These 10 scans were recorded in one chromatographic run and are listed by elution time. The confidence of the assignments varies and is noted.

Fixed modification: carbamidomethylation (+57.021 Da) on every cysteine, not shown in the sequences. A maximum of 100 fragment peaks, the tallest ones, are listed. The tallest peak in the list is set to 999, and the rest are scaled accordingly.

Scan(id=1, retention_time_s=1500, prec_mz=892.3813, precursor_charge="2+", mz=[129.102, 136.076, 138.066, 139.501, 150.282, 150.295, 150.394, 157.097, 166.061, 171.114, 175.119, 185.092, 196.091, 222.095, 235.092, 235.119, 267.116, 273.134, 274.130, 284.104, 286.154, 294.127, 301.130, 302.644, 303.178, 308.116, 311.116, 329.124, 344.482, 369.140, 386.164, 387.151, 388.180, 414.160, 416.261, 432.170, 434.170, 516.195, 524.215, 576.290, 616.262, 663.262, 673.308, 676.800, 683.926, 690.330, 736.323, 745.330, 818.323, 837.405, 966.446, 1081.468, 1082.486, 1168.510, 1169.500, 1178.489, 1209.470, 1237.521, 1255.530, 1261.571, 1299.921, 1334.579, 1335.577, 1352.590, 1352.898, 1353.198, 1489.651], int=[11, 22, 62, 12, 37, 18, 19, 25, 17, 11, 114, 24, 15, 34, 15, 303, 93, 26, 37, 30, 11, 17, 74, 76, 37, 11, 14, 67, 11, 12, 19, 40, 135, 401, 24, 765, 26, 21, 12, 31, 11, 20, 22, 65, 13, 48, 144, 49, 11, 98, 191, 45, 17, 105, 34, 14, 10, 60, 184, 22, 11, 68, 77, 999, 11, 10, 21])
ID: MYHPSSDEFNCIQR, 99%
Modified residues: only the fixed ones
Elemental formula: C75H110N22O25S2
Monoisotopic mass: 1782.7454 Da
Mass error: +1.5 ppm
Cleavages seen: 12 of 13
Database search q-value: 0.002
Protein match: Glutathione S-transferase 3, mitochondrial (EmuJ_000886800, A0A068Y9K2)
Order taken from the database: M1-Y2
Explained peaks: 175.119: y_1, 303.178: y_2, 416.261: y_3, 576.290: y_4, 690.330: y_5, 837.405: y_6, 966.446: y_7, 1081.468: y_8, 1168.510: y_9, 1255.530: y_10, 1352.590: y_11, 676.800: y_11²⁺, 1489.651: y_12, 745.330: y_12²⁺, 432.170: b_3, 616.262: b_5, 818.323: b_7, 286.154: y_2-NH3, 673.308: y_5-NH3, 1237.521: y_10-H2O, 1334.579: y_11-H2O, 1335.577: y_11-NH3, 736.323: y_12-H2O²⁺, 414.160: b_3-H2O, 267.116: a_2, 157.097: int. PS-CO, 185.092: int. PS, 235.119: int. HP, 273.134: int. YH-CO, 301.130: int. YH, 387.151: int. PSSD, 516.195: int. PSSDE, 663.262: int. PSSDEF, 136.076: imm(Y)

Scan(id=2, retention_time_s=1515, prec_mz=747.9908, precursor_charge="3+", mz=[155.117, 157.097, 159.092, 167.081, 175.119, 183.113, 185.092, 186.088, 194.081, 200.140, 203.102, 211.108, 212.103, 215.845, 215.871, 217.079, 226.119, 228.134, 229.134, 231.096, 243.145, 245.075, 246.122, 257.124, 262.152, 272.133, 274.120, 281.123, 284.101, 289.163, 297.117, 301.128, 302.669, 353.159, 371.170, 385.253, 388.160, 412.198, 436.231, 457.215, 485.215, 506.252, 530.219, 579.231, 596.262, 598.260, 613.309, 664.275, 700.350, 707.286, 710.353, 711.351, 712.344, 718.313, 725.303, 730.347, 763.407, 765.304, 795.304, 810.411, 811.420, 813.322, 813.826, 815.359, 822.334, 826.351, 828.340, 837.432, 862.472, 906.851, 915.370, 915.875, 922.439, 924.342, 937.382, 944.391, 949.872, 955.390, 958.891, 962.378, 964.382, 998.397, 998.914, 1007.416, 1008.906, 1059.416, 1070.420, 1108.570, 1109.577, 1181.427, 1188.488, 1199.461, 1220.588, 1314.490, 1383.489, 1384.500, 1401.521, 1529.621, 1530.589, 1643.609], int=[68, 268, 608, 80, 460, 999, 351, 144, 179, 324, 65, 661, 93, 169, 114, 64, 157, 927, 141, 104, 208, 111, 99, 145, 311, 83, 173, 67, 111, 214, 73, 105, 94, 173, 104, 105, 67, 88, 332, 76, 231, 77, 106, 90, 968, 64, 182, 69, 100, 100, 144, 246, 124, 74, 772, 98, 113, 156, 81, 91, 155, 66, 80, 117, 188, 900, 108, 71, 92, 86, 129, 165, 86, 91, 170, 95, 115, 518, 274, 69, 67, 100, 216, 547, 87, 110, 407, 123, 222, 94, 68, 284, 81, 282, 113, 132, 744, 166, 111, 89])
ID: LNPSWNKSDEDETECFNR isolated at M+1, 99%
Modified residues: only the fixed ones
Elemental formula: C93H137N27O36S
Monoisotopic mass: 2239.9440 Da
Cleavages seen: 16 of 17
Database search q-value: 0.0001
Protein match: Metal dependent protein hydrolase (EmuJ_001092000, A0A068YLV6)
Order taken from the database: L1-N2
Explained peaks: 175.119: y_1, 289.163: y_2, 436.231: y_3, 596.262: y_4, 725.303: y_5, 826.351: y_6, 955.390: y_7, 1070.420: y_8, 1199.461: y_9, 1314.490: y_10, 1401.521: y_11, 1529.621: y_12, 822.334: y_13²⁺, 915.370: y_14²⁺, 958.891: y_15²⁺, 1007.416: y_16²⁺, 228.134: b_2, 712.344: b_6, 272.133: y_2-NH3, 579.231: y_4-NH3, 707.286: y_5-H2O, 937.382: y_7-H2O, 1384.500: y_11-NH3, 813.322: y_13-H2O²⁺, 813.826: y_13-NH3²⁺, 211.108: b_2-NH3, 200.140: a_2, 157.097: int. PS-CO, 167.081: int. PS-H2O, 185.092: int. PS, 203.102: int. ET-CO, 212.103: int. NP, 231.096: int. ET, 243.145: int. NK, 245.075: int. DE, 246.122: int. SW-CO, 274.120: int. SW, 301.128: int. WN, 353.159: int. PSW-H2O, 371.170: int. PSW, 388.160: int. SWN, 485.215: int. NPSW, 613.309: int. PSWNK, 159.092: imm(W), 915.875: y_14²⁺ M+1

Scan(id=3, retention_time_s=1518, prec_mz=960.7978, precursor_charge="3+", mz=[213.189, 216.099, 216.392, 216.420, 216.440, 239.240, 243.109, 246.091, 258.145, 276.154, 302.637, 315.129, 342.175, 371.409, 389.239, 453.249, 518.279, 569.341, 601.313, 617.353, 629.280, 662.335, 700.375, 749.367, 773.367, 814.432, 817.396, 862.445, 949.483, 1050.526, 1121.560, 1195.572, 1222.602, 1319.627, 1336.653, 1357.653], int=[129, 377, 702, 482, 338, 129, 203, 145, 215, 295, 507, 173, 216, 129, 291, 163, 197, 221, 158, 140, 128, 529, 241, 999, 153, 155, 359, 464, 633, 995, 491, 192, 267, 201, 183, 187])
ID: VKNQVMNTNAEQGENTATSLSGSEIEK isolated at M+1, 98%
Modified residues: none
Elemental formula: C116H195N35O48S
Monoisotopic mass: 2878.3614 Da
Cleavages seen: 15 of 26
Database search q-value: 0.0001
Protein match: Nucleolin (EmuJ_000074100, A0A087VXT4)
Order taken from the database: V1-V5, T8-Q12, G13-E14, G22-S23, E26-K27
Explained peaks: 276.154: y_2, 389.239: y_3, 518.279: y_4, 662.335: y_6, 749.367: y_7, 862.445: y_8, 949.483: y_9, 1050.526: y_10, 1121.560: y_11, 1222.602: y_12, 1336.653: y_13, 569.341: b_5, 700.375: b_6, 814.432: b_7, 1357.653: b_12, 258.145: y_2-H2O, 1319.627: y_13-NH3, 817.396: y_16-NH3²⁺, 453.249: b_4-NH3, 342.175: b_6-NH3²⁺, 216.099: int. NT, 243.109: int. NQ, 246.091: int. MN, 315.129: int. NAE

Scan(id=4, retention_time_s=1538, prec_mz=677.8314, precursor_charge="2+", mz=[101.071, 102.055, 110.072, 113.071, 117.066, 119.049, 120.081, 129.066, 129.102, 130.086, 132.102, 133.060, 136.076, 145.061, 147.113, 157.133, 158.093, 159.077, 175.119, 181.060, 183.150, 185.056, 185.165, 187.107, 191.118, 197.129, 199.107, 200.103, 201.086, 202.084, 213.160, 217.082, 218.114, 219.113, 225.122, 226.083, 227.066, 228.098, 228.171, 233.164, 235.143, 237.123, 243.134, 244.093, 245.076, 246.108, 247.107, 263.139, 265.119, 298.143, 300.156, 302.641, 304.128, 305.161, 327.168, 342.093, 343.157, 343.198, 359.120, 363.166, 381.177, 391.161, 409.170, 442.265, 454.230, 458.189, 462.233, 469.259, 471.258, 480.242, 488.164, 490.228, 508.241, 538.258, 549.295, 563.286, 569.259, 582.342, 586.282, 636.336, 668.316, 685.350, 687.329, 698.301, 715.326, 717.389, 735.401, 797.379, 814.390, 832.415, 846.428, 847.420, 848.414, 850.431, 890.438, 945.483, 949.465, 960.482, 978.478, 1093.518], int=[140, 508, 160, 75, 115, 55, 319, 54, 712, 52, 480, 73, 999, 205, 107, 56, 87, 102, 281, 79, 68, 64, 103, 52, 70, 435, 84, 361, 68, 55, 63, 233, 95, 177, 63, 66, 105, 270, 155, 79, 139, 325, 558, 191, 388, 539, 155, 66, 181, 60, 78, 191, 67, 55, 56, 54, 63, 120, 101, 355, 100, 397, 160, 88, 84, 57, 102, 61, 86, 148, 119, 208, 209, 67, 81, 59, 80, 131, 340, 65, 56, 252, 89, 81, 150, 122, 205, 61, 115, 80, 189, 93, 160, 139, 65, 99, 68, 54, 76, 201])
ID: SGTYVKVDQDEI isolated at M+1, 99%
Modified residues: none
Elemental formula: C58H92N14O23
Monoisotopic mass: 1352.6460 Da
Cleavages seen: 10 of 11
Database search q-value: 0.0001
Protein match: Alpha tocopherol transfer protein (EmuJ_000758000, A0A068Y5G0)
Order taken from the database: S1-G2
Explained peaks: 132.102: y_1, 846.428: y_7, 945.483: y_8, 145.061: b_2, 246.108: b_3, 409.170: b_4, 508.241: b_5, 636.336: b_6, 735.401: b_7, 850.431: b_8, 978.478: b_9, 1093.518: b_10, 243.134: y_2-H2O, 228.098: b_3-H2O, 391.161: b_4-H2O, 490.228: b_5-H2O, 717.389: b_7-H2O, 832.415: b_8-H2O, 960.482: b_9-H2O, 538.258: b_10-H2O²⁺, 117.066: a_2, 218.114: a_3, 381.177: a_4, 480.242: a_5, 668.316: precursor-H2O²⁺, 343.198: int. KVD, 359.120: int. DQD, 442.265: int. VKVD, 458.189: int. VDQD, 471.258: int. KVDQ, 488.164: int. DQDE, 101.071: imm(Q), 102.055: imm(E), 136.076: imm(Y)

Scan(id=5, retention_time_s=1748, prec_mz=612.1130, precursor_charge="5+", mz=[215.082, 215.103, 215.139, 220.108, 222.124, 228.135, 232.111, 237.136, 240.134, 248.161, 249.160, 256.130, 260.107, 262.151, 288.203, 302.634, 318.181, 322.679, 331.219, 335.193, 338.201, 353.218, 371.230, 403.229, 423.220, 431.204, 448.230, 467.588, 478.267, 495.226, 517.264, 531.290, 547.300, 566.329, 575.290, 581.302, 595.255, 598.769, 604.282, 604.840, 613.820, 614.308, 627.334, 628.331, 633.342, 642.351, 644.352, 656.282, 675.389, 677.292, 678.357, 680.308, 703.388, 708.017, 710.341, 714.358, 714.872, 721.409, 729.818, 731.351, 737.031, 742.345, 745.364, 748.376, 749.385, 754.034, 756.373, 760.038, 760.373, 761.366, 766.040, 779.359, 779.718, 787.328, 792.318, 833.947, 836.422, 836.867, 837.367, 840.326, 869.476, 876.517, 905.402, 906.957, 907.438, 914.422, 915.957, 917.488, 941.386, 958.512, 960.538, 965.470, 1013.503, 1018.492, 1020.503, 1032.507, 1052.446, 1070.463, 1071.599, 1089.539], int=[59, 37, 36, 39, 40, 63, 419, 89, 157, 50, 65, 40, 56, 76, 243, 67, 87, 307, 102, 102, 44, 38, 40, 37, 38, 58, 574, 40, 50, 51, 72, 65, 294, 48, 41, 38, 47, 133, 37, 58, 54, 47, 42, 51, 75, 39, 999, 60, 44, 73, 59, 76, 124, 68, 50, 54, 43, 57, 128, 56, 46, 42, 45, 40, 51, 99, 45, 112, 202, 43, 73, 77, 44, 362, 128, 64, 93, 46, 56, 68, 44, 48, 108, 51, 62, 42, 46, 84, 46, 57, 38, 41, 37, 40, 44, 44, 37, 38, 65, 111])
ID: EKLNVHPSAIHGYVVGEHGDSSVPVWSR, 90%
Modified residues: none
Elemental formula: C136H206N40O41
Monoisotopic mass: 3055.5264 Da
Mass error: +0.7 ppm
Cleavages seen: 12 of 27
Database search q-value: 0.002
Order taken from the database: E1-L3, N4-H6, P7-H11, Y13-V14, V15-H18, S21-V23, S27-R28
Explained peaks: 262.151: y_2, 448.230: y_3, 547.300: y_4, 644.352: y_5, 322.679: y_5²⁺, 917.488: y_8, 1032.507: y_9, 1089.539: y_10, 756.373: y_14²⁺, 915.957: y_17²⁺, 371.230: b_3, 721.409: b_6, 642.351: b_12²⁺, 431.204: y_3-NH3, 627.334: y_5-NH3, 907.438: y_17-NH3²⁺, 240.134: b_2-H2O, 353.218: b_3-H2O, 566.329: b_5-H2O, 703.388: b_6-H2O, 958.512: b_9-H2O, 1071.599: b_10-H2O, 604.840: b_11-H2O²⁺, 633.342: b_12-H2O²⁺, 714.872: b_13-H2O²⁺, 906.957: b_17-H2O²⁺, 228.135: int. LN, 237.136: int. VH, 256.130: int. PSA

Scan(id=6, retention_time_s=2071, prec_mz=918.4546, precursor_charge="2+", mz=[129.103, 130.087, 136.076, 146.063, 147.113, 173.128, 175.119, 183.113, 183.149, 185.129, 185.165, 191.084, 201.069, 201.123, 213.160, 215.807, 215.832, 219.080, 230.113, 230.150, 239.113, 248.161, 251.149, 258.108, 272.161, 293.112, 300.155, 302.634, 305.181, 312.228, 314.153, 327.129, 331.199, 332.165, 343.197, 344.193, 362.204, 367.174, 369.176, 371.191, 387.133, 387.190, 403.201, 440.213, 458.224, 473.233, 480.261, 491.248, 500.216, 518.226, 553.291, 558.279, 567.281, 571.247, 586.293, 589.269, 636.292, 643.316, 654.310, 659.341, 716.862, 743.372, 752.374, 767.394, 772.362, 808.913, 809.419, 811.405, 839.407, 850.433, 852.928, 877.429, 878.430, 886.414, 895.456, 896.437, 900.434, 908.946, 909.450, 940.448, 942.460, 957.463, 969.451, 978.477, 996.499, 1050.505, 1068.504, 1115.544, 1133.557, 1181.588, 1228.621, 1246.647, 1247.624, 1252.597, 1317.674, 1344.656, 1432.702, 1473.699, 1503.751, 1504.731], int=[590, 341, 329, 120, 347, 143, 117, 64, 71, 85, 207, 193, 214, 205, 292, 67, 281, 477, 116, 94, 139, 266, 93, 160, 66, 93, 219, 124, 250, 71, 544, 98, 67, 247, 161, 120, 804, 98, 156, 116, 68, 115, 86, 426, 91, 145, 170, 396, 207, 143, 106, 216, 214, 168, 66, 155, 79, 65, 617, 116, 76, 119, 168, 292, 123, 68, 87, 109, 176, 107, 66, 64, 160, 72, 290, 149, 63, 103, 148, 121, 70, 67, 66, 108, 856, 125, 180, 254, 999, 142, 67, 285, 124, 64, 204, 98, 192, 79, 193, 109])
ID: MSIADALHTQIYEGGTK isolated at M+1, 99%
Modified residues: none
Elemental formula: C79H127N21O27S
Monoisotopic mass: 1833.8931 Da
Cleavages seen: 15 of 16
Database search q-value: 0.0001
Protein match: cAMP-dependent protein kinase type II regulatory subunit (EmuJ_000775600, A0A068Y6M8)
Order taken from the database: M1-S2
Explained peaks: 147.113: y_1, 248.161: y_2, 305.181: y_3, 362.204: y_4, 491.248: y_5, 654.310: y_6, 767.394: y_7, 895.456: y_8, 996.499: y_9, 1133.557: y_10, 567.281: y_10²⁺, 1246.647: y_11, 1317.674: y_12, 659.341: y_12²⁺, 1432.702: y_13, 716.862: y_13²⁺, 1503.751: y_14, 752.374: y_14²⁺, 808.913: y_15²⁺, 219.080: b_2, 332.165: b_3, 403.201: b_4, 518.226: b_5, 589.269: b_6, 839.407: b_8, 940.448: b_9, 1068.504: b_10, 1181.588: b_11, 1344.656: b_12, 1473.699: b_13, 129.103: y_1-H2O, 130.087: y_1-NH3, 230.150: y_2-H2O, 344.193: y_4-H2O, 473.233: y_5-H2O, 636.292: y_6-H2O, 877.429: y_8-H2O, 878.430: y_8-NH3, 978.477: y_9-H2O, 1115.544: y_10-H2O, 558.279: y_10-H2O²⁺, 1228.621: y_11-H2O, 743.372: y_14-H2O²⁺, 201.069: b_2-H2O, 314.153: b_3-H2O, 500.216: b_5-H2O, 571.247: b_6-H2O, 1050.505: b_10-H2O, 191.084: a_2, 908.946: precursor-H2O²⁺, 909.450: precursor-NH3²⁺, 173.128: int. SI-CO, 183.113: int. SI-H2O, 185.129: int. IA, 201.123: int. SI, 230.113: int. TQ, 239.113: int. HT, 251.149: int. LH, 258.108: int. ADA, 272.161: int. SIA, 293.112: int. YE, 300.155: int. IAD, 343.197: int. TQI, 367.174: int. HTQ, 371.191: int. IADA, 387.190: int. SIAD, 136.076: imm(Y), 809.419: y_15²⁺ M+1

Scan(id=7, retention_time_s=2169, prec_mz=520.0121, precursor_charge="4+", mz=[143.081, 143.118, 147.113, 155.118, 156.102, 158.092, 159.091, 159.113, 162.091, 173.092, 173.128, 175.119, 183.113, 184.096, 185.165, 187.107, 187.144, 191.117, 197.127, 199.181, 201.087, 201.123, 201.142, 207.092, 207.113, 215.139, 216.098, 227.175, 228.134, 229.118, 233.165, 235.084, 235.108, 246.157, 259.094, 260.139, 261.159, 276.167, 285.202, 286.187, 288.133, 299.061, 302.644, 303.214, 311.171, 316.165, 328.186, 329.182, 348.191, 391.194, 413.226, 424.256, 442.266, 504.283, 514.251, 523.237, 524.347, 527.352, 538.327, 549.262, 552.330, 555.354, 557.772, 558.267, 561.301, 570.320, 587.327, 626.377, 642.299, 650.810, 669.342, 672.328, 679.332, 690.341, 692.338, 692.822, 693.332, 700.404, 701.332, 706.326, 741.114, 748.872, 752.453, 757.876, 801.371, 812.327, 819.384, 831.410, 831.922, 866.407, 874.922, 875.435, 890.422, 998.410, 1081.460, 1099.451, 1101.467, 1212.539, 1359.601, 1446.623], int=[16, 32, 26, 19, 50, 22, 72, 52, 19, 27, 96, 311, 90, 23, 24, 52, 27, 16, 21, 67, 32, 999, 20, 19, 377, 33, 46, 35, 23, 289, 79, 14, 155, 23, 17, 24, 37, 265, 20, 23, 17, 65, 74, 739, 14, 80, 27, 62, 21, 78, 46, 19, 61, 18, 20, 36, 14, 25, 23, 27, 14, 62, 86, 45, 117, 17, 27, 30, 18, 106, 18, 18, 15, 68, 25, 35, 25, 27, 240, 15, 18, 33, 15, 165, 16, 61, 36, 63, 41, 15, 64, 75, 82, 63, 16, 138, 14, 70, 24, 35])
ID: DLVSFLTWSSDRNHDKR isolated at M+1, 99%
Modified residues: none
Elemental formula: C90H138N28O29
Monoisotopic mass: 2075.0185 Da
Cleavages seen: 12 of 16
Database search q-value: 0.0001
Protein match: Ubiquinol cytochrome c reductase cytochrome c1 (EmuJ_000190600, A0A087W082)
Order taken from the database: D1-L2, S10-D11, N13-D15
Explained peaks: 175.119: y_1, 303.214: y_2, 669.342: y_5, 413.226: y_6²⁺, 514.251: y_8²⁺, 557.772: y_9²⁺, 650.810: y_10²⁺, 701.332: y_11²⁺, 757.876: y_12²⁺, 831.410: y_13²⁺, 874.922: y_14²⁺, 229.118: b_2, 328.186: b_3, 158.092: y_1-NH3, 285.202: y_2-H2O, 286.187: y_2-NH3, 549.262: y_9-NH3²⁺, 642.299: y_10-NH3²⁺, 692.822: y_11-NH3²⁺, 748.872: y_12-H2O²⁺, 866.407: y_14-NH3²⁺, 201.123: a_2, 159.113: int. VS-CO, 187.107: int. VS, 187.144: int. LT-CO, 197.127: int. LT-H2O, 207.113: int. SF-CO, 215.139: int. LT, 233.165: int. FL-CO, 235.108: int. SF, 260.139: int. TW-CO, 261.159: int. FL, 288.133: int. TW, 348.191: int. SFL, 523.237: int. DRNH, 159.091: imm(W)

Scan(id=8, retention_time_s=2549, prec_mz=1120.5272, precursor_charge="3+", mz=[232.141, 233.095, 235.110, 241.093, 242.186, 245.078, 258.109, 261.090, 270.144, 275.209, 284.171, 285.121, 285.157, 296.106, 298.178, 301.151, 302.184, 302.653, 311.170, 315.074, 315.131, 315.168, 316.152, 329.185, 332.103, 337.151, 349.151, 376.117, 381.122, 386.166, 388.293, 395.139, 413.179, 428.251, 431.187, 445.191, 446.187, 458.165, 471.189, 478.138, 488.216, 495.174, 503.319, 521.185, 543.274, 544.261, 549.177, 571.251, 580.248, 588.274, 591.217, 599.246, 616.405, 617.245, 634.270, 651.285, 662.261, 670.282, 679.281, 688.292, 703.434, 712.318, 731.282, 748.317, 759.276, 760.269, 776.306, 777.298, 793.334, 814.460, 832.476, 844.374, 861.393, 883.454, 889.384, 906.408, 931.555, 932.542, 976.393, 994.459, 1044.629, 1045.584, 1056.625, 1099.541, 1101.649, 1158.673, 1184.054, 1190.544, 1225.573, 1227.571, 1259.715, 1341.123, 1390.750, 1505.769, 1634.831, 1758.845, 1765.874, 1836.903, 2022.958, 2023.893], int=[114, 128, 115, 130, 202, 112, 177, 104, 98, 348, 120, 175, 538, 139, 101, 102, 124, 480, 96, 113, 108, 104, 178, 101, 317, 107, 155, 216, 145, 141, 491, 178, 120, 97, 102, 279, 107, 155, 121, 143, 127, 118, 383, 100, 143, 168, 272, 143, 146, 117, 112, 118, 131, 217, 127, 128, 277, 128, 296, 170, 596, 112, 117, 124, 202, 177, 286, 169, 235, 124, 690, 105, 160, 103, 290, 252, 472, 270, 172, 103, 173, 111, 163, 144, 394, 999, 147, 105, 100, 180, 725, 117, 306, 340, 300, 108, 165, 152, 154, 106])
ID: LNGCYANLSGGTQ[Deamidated]GEAMEDMTGGLVESLDLKK, 75%; else LNGCYANLSGGTQGEAMEDMTGGLVESLDLKK isolated at M+1, 10%
Deamidation and a 13C precursor both add about 1 Da.
Protein match: Calpain (EmuJ_000719700, A0A068YBR8)
Explained peaks under the best match: 275.209: y_2, 388.293: y_3, 503.319: y_4, 616.405: y_5, 703.434: y_6, 832.476: y_7, 931.555: y_8, 1044.629: y_9, 1101.649: y_10, 1158.673: y_11, 1259.715: y_12, 1390.750: y_13, 1505.769: y_14, 1634.831: y_15, 1765.874: y_16, 883.454: y_16²⁺, 1836.903: y_17, 2022.958: y_19, 1184.054: y_23²⁺, 1227.571: y_24²⁺, 1341.123: y_26²⁺, 285.157: b_3, 445.191: b_4, 679.281: b_6, 793.334: b_7, 906.408: b_8, 814.460: y_7-H2O, 591.217: b_5-NH3, 662.261: b_6-NH3, 776.306: b_7-NH3, 889.384: b_8-NH3, 1190.544: b_12-H2O, 233.095: int. MT, 235.110: int. YA, 242.186: int. LK, 245.078: int. ED, 258.109: int. GEA, 261.090: int. ME, 315.168: int. NLS, 316.152: int. VES, 332.103: int. NGC, 349.151: int. YAN, 376.117: int. MED, 381.122: int. GCY, 395.139: int. CYA

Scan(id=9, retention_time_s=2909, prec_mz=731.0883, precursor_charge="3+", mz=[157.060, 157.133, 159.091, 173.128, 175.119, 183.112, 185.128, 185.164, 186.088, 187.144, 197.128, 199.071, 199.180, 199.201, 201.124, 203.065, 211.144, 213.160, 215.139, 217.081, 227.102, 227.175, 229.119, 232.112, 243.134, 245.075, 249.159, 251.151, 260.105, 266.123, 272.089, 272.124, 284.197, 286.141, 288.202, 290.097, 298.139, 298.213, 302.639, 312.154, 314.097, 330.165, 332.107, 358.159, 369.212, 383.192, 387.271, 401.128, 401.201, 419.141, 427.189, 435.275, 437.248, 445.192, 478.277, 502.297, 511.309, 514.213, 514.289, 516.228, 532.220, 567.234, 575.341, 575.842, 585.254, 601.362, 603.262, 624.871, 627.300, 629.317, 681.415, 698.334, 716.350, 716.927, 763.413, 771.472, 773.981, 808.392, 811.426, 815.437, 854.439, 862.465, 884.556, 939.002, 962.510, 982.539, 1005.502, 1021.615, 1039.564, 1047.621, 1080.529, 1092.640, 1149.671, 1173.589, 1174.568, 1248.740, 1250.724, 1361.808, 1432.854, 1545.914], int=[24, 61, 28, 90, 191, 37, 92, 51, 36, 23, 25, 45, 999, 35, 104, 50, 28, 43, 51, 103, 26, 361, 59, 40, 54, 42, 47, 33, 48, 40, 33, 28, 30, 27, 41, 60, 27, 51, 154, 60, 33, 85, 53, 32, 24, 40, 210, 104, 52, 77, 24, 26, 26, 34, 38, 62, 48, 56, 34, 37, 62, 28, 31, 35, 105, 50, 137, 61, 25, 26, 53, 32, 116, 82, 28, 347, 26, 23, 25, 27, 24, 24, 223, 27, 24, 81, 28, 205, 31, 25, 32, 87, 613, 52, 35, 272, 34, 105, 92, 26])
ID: LLSDSELALVGAHLGIVDVLR isolated at M+1, 99%
Modified residues: none
Elemental formula: C98H168N26O30
Monoisotopic mass: 2189.2420 Da
Cleavages seen: 14 of 20
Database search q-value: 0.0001
Protein match: Large ribosomal subunit protein mL44 (EmuJ_001083500, A0A068YEB5)
Order taken from the database: S3-L7, G15-I16
Explained peaks: 175.119: y_1, 288.202: y_2, 387.271: y_3, 502.297: y_4, 601.362: y_5, 771.472: y_7, 884.556: y_8, 1021.615: y_9, 511.309: y_9²⁺, 1092.640: y_10, 1149.671: y_11, 575.341: y_11²⁺, 1248.740: y_12, 624.871: y_12²⁺, 1361.808: y_13, 681.415: y_13²⁺, 1432.854: y_14, 716.927: y_14²⁺, 982.539: y_19²⁺, 227.175: b_2, 627.300: b_6-H2O, 811.426: b_8-H2O, 199.180: a_2, 157.133: int. LA-CO, 173.128: int. LS-CO, 183.112: int. LS-H2O, 185.128: int. LA, 185.164: int. LV-CO, 199.071: int. SE-H2O, 201.124: int. LS, 203.065: int. SD, 213.160: int. LV, 215.139: int. EL-CO, 217.081: int. SE, 243.134: int. EL, 251.151: int. HL, 266.123: int. GAH, 272.089: int. SDS-H2O, 284.197: int. ALV, 290.097: int. SDS, 298.213: int. LAL, 312.154: int. SEL-H2O, 314.097: int. DSE-H2O, 330.165: int. SEL, 332.107: int. DSE, 401.201: int. SELA, 419.141: int. SDSE, 445.192: int. DSEL, 575.842: y_11²⁺ M+1

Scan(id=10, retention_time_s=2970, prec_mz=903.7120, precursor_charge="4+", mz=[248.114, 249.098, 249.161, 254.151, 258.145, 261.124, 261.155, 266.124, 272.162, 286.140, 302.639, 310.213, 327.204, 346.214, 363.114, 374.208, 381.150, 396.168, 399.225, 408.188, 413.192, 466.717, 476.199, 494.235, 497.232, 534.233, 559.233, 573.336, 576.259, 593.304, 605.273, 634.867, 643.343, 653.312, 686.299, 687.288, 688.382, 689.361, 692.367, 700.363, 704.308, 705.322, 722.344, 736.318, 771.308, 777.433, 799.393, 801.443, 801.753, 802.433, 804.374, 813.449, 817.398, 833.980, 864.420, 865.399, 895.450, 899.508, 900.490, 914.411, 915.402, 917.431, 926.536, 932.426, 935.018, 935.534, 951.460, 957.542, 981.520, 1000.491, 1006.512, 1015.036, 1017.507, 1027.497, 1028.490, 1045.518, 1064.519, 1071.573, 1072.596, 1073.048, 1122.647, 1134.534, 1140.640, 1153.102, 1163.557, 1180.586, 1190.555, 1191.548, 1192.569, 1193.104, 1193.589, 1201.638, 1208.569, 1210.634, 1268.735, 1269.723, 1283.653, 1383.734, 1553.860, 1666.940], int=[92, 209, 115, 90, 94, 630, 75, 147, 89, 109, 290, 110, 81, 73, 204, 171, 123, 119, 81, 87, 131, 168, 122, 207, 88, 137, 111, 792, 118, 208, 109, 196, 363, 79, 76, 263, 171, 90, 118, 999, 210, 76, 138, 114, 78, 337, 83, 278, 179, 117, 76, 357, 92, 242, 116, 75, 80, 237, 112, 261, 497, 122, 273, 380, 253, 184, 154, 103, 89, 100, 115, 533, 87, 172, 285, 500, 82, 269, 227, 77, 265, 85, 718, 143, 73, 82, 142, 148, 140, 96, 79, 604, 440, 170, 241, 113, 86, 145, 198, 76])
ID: QHFYQIDLYPYICAMLGLDKPNKIDGLIDR isolated at M+2, 99%
Modified residues: only the fixed ones
Elemental formula: C165H253N41O46S2
Monoisotopic mass: 3608.8160 Da
Cleavages seen: 20 of 29
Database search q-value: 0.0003
Order taken from the database: Q1-H2, G17-L18, P21-K23, I24-D25, G26-R30
Explained peaks: 573.336: y_5, 801.443: y_7, 1140.640: y_10, 1268.735: y_11, 634.867: y_11²⁺, 1383.734: y_12, 1553.860: y_14, 777.433: y_14²⁺, 1666.940: y_15, 833.980: y_15²⁺, 899.508: y_16²⁺, 935.018: y_17²⁺, 1015.036: y_18²⁺, 1071.573: y_19²⁺, 1153.102: y_20²⁺, 1201.638: y_21²⁺, 266.124: b_2, 413.192: b_3, 576.259: b_4, 704.308: b_5, 817.398: b_6, 932.426: b_7, 466.717: b_7²⁺, 1045.518: b_8, 1208.569: b_9, 653.312: b_10²⁺, 1122.647: y_10-H2O, 1006.512: y_18-NH3²⁺, 1193.104: y_21-NH3²⁺, 248.114: b_2-H2O, 249.098: b_2-NH3, 396.168: b_3-NH3, 559.233: b_4-NH3, 686.299: b_5-H2O, 687.288: b_5-NH3, 799.393: b_6-H2O, 914.411: b_7-H2O, 915.402: b_7-NH3, 1027.497: b_8-H2O, 1028.490: b_8-NH3, 1190.555: b_9-H2O, 1191.548: b_9-NH3, 1017.507: a_8, 261.124: int. YP, 286.140: int. GLD, 363.114: int. CAM, 374.208: int. LYP, 399.225: int. LGLD, 476.199: int. ICAM, 534.233: int. PYIC, 605.273: int. PYICA, 736.318: int. PYICAM

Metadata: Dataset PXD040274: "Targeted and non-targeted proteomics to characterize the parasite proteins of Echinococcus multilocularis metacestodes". Biological source: Echinococcus multilocularis. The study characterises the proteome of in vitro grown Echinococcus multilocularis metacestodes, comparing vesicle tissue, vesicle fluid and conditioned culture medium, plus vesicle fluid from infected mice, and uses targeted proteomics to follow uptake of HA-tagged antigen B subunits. Sample conditions: material: metacestode vesicle tissue; method: nanoLC C18, Q Exactive, data-dependent label-free. Enzyme: trypsin. Which fragmentation method? HCD.